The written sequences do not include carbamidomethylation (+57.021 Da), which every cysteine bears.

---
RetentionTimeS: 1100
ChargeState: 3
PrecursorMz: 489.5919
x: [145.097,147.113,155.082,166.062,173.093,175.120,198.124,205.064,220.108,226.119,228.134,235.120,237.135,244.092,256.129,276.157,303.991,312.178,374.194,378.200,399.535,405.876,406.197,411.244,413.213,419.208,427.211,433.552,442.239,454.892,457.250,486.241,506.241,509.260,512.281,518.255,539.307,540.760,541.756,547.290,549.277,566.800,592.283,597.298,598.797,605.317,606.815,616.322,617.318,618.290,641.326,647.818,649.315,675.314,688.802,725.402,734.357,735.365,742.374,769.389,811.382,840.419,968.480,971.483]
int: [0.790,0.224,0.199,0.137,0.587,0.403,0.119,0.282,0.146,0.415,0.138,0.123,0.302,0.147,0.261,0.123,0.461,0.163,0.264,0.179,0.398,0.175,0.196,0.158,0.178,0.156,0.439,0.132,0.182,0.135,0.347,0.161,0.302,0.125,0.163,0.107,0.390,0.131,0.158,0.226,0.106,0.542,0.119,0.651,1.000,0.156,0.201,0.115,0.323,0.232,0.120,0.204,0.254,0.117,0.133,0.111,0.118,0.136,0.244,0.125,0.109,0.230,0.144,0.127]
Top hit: VHHPAEASVQVHR, probability 99%
Mods: none | Molecular formula: C63H99N23O18 | Mass error: +0.0 ppm | Explained intensity: 18% | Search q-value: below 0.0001 | Species: Bos taurus | Neutral mass: 1465.754 Da
Fragment matches: 175.120 = y1, 237.135 = b2, 312.178 = y2, 374.194 = b3, 406.197 = b8-H2O++, 411.244 = y3, 539.307 = y4, 547.290 = y10++, 606.815 = y11-H2O++, 725.402 = y6, 742.374 = b7, 811.382 = b8-H2O

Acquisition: The biological source of the sample is Bos taurus. The protease here was trypsin. The fragmentation method was HCD, and the measurements were made on Q Exactive.